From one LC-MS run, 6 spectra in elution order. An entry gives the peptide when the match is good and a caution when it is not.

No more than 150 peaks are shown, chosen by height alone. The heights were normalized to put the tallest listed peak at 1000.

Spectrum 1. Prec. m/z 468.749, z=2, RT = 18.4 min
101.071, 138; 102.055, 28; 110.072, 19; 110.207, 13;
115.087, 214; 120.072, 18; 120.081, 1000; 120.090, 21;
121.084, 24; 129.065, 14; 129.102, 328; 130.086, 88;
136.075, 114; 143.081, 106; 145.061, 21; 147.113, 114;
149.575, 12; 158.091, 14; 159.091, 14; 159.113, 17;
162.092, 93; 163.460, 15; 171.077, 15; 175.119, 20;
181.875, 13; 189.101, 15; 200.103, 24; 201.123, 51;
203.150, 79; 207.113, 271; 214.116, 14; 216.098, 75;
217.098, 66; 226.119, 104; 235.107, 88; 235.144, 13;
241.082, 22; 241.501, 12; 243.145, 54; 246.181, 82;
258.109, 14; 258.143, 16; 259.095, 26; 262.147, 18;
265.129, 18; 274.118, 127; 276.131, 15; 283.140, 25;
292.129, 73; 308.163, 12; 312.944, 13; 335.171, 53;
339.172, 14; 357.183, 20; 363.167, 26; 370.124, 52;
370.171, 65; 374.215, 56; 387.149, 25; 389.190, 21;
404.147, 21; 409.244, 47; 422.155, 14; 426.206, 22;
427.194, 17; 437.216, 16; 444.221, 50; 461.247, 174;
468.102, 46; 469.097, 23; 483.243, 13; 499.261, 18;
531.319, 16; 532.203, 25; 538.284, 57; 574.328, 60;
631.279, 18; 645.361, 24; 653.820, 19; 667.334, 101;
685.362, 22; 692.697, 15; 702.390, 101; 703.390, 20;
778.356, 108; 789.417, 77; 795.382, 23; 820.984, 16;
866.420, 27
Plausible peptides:
#1 FSGAITQGR (confidence 75%)
Matched peaks:
ion	m/z
immonium Q	101.071
immonium F	120.081
immonium F isotope	121.084
int GA	129.065
int SG	145.061
y1-NH3+	158.091
y1+	175.119
a2+	207.113
int SGA	216.098
b2-H2O+	217.098
b2+	235.107
b3-H2O+	274.118
b3+	292.129
a4+	335.171
b4+	363.167
y4-NH3+	444.221
y4+	461.247
y5+	574.328
y6+	645.361
y7-NH3+	685.362
y7+	702.390
y7+ isotope	703.390
y8+	789.417

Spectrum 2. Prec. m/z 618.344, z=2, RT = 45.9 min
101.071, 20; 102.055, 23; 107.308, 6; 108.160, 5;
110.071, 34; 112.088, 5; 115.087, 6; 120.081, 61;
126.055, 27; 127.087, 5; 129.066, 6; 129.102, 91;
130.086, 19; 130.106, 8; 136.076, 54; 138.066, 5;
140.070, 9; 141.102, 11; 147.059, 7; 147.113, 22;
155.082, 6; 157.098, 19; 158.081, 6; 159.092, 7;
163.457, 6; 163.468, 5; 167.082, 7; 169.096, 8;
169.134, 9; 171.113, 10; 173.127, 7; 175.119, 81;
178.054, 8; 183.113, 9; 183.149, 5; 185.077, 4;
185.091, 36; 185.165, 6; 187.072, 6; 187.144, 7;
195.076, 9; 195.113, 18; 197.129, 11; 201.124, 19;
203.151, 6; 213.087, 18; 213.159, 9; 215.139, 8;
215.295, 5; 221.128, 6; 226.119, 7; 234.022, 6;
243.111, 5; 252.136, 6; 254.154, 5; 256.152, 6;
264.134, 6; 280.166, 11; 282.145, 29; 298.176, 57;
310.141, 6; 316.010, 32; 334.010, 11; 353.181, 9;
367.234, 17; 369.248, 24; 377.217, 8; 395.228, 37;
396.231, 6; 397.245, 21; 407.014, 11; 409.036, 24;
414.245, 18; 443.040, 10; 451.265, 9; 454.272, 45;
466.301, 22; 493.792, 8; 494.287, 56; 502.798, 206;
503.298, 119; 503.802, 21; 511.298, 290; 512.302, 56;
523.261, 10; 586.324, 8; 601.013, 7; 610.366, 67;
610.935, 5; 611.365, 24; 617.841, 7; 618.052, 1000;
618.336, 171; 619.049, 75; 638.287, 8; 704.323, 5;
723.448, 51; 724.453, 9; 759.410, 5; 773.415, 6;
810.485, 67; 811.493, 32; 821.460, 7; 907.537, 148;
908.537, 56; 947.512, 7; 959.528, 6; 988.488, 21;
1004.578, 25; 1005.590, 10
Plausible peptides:
#1 ETPPSLVPPAAR selected as M+1 (confidence 99%)
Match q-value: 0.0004
Matched peaks:
ion	m/z
a1+	102.055
immonium R-NH3	112.088
int PA-CO	141.102
int PS-CO	157.098
int PS-H2O	167.082
int PA	169.096
int VP-CO	169.134
int SL-CO	173.127
y1+	175.119
int SL-H2O	183.113
int PS	185.091
int LV-CO	185.165
int PP	195.113
int VP	197.129
int SL	201.124
b2-H2O+	213.087
int LV	213.159
int PPS-H2O	264.134
int PSL-H2O	280.166
int PPS	282.145
int PSL	298.176
b3-H2O+	310.141
int PPSL	395.228
int PPSL isotope	396.231
int PSLV	397.245
y4+	414.245
y9++	454.272
y10-H2O++	493.792
y10-NH3++	494.287
y10++	502.798
y10++ isotope	503.298
y10++ 2nd isotope	503.802
y5+	511.298
y5+ isotope	512.302
y6+	610.366
y6+ isotope	611.365
precursor++	617.841
y7+	723.448
y7+ isotope	724.453
y8+	810.485
y8+ isotope	811.493
y9+	907.537
y9+ isotope	908.537
y10+	1004.578
y10+ isotope	1005.590

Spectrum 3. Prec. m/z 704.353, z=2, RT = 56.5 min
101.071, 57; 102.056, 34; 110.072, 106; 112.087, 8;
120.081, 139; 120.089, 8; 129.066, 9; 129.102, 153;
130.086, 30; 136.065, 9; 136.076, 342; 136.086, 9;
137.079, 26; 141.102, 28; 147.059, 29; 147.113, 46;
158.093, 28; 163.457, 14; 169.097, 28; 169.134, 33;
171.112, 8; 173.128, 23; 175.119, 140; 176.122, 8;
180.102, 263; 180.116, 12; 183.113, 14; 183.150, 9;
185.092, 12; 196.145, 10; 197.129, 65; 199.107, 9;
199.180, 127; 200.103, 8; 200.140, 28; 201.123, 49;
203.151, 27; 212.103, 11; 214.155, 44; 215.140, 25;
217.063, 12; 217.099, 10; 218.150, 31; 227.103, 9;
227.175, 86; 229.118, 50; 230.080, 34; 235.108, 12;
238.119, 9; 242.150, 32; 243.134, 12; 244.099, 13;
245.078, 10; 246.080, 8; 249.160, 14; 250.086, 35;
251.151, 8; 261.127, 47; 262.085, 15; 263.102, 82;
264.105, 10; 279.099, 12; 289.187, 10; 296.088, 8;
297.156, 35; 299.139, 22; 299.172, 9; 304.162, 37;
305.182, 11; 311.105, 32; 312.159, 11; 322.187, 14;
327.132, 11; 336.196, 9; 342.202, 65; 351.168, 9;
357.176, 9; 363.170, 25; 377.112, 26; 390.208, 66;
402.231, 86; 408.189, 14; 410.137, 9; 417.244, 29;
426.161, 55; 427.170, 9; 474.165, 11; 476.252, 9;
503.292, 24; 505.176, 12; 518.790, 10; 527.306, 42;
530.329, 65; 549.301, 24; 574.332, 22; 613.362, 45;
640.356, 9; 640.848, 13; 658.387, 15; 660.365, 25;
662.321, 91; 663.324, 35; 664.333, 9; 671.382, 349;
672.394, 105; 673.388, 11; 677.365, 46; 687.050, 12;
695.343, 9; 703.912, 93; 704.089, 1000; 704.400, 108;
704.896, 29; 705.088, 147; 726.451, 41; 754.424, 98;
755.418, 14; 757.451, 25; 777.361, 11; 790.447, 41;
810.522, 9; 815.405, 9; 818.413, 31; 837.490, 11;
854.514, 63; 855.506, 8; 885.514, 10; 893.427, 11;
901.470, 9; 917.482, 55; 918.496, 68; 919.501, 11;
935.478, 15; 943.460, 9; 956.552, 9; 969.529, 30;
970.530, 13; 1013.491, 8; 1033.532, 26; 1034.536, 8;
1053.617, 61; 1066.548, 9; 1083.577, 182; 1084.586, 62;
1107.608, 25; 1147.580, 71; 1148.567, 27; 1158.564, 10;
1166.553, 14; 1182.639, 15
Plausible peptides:
#1 QLGC[+71.0371]GESLFPSAK (confidence 70%)
Matched peaks:
ion	m/z
a1+	101.071
immonium E	102.056
immonium F	120.081
y1-H2O+	129.102
y1-NH3+	130.086
y1+	147.113
y2-H2O+	200.140
y2-NH3+	201.123
a2+	214.155
y2+	218.150
b2+	242.150
b3+	299.172
y3+	305.182
y4+	402.231
y5+	549.301
precursor-H2O++	695.343
y9-H2O+	917.482
y9+	935.478
y11+	1166.553

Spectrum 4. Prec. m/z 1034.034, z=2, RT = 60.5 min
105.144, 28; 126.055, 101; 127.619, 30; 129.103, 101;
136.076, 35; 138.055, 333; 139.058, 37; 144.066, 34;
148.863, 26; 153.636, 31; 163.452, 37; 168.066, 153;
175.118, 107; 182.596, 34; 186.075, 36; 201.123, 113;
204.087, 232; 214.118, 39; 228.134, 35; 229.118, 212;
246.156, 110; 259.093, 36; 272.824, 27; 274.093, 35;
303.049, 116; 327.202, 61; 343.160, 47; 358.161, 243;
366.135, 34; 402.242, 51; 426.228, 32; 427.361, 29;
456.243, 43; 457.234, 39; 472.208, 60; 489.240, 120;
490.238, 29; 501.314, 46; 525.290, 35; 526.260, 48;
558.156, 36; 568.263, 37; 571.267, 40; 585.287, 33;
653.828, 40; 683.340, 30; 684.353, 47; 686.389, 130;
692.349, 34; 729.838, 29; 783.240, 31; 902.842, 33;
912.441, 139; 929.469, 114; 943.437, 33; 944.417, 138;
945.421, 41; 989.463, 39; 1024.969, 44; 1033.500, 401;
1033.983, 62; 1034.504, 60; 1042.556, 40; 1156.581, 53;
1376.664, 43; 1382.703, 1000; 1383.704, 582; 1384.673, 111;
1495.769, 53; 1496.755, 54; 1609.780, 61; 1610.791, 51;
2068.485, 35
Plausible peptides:
#1 VEEVNLPENINEGQVQVR selected as M+1 (confidence 99%)
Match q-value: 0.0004
Matched peaks:
ion	m/z
y1+	175.118
a2+	201.123
int VN	214.118
int NL	228.134
b2+	229.118
int EE	259.093
int VNL	327.202
int EVN	343.160
b3+	358.161
y3+	402.242
int EVNL	456.243
b4+	457.234
y4+	501.314
b5+	571.267
y12-NH3++	683.340
b6+	684.353
y6+	686.389
y8-NH3+	912.441
y8+	929.469
y9+	1042.556
y10+	1156.581
y12+	1382.703
y12+ isotope	1383.704
y13+	1495.769

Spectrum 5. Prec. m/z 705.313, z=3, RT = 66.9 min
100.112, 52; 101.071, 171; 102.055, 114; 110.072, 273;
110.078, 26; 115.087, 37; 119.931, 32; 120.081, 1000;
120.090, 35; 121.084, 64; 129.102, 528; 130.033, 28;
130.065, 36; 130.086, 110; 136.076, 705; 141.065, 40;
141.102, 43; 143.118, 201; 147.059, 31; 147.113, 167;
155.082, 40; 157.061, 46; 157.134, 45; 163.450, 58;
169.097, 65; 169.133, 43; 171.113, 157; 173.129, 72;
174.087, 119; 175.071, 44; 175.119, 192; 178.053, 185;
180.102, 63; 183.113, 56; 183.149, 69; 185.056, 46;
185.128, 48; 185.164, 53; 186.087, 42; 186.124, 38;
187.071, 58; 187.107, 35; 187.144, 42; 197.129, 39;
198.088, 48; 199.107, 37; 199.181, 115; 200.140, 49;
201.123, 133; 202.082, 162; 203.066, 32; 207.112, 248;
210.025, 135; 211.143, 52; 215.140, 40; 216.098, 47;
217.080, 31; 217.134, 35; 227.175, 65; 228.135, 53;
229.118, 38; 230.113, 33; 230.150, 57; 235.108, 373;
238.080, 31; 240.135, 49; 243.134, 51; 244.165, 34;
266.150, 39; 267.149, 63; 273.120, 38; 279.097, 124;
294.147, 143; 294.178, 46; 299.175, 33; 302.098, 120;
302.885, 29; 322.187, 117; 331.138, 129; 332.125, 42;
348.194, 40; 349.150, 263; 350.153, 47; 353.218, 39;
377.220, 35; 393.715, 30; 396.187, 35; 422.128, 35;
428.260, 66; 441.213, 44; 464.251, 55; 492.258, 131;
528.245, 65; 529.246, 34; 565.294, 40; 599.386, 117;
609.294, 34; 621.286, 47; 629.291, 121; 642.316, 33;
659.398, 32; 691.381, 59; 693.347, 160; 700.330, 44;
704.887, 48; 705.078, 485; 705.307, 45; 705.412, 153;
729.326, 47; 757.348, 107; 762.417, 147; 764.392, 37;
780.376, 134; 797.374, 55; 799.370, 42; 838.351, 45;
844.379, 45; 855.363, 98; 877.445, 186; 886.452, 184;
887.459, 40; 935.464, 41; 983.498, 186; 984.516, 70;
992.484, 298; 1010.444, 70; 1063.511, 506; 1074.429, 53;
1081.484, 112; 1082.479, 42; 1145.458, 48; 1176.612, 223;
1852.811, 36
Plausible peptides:
#1 NSFFSSQGIADDSGATSFM[Oxidation]K selected as M+1 (confidence 99%)
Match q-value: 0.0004
Matched peaks:
ion	m/z
immonium Q	101.071
immonium F	120.081
immonium F isotope	121.084
y1-H2O+	129.102
y1-NH3+	130.086
y1+	147.113
a2+	174.087
b2-NH3+	185.056
int SGA-H2O	198.088
b2+	202.082
int SGA	216.098
int GAT	230.113
y2-CH4SO+	230.150
y2+	294.147
int ADD	302.098
b3-H2O+	331.138
b3-NH3+	332.125
b3+	349.150
b3+ isotope	350.153
y3+	441.213
y4+	528.245
y4+ isotope	529.246
y5-CH4SO+	565.294
y5+	629.291
y7-CH4SO+	693.347
y6+	700.330
y7+	757.348
y8+	844.379
b8+	855.363
y10+	1074.429
y11+	1145.458

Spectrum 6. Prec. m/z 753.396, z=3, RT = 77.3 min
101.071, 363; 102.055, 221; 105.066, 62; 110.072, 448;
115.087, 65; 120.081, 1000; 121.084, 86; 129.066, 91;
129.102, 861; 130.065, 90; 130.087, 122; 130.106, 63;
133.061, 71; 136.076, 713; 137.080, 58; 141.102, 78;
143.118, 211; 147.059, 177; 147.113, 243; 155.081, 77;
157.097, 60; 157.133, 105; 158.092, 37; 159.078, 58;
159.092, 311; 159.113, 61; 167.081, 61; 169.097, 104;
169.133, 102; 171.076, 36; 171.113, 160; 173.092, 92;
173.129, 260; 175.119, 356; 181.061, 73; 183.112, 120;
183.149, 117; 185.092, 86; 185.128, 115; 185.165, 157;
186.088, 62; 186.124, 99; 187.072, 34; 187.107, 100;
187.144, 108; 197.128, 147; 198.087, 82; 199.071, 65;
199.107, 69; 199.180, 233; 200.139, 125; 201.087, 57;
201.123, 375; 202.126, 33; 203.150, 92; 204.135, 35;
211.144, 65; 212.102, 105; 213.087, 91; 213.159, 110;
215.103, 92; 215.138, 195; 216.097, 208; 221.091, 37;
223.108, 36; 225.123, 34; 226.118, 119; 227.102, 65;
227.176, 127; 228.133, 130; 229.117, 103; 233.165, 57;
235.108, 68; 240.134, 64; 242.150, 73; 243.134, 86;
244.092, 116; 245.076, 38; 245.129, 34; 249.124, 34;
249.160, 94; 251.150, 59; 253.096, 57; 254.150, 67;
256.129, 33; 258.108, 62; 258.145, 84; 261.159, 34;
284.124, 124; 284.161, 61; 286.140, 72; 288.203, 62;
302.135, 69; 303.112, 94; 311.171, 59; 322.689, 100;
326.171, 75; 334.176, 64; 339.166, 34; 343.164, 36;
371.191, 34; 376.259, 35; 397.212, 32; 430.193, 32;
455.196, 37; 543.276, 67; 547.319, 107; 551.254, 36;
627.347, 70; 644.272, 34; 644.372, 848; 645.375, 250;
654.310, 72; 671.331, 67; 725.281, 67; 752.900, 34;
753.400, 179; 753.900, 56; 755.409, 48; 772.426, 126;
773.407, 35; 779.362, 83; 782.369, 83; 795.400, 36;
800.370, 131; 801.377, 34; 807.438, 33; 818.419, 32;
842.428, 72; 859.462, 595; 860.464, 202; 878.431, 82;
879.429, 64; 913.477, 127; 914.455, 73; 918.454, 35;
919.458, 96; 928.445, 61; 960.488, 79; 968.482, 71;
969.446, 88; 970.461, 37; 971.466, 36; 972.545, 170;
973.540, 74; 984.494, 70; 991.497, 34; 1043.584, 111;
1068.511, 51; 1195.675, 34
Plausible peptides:
#1 LGDSGIQELC[+71.0371]QALSQPGTTLR (confidence 90%)
Matched peaks:
ion	m/z
immonium Q	101.071
immonium E	102.055
a2+	143.118
y1-NH3+	158.092
b2+	171.113
y1+	175.119
y3-H2O++	186.124
int PGT	256.129
a3+	258.145
b3+	286.140
y2+	288.203
y6++	322.689
int IQE	371.191
b5+	430.193
b6+	543.276
y5+	547.319
y6-NH3+	627.347
y6+	644.372
y6+ isotope	645.375
b7-NH3+	654.310
b7+	671.331
y7-NH3+	755.409
y7+	772.426
b8-H2O+	782.369
b8+	800.370
b8+ isotope	801.377
y8-NH3+	842.428
y8+	859.462
y8+ isotope	860.464
y9+	972.545
y9+ isotope	973.540
y10+	1043.584

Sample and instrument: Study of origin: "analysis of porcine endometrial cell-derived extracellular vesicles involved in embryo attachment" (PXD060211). This one is from Sus scrofa domesticus. The sample: strain: primary endometrial cells; material: extracellular vesicles from cell culture medium; medium: DMEM without fetal bovine serum. Proteins were subjected to digestion with trypsin. Instrument = Q Exactive.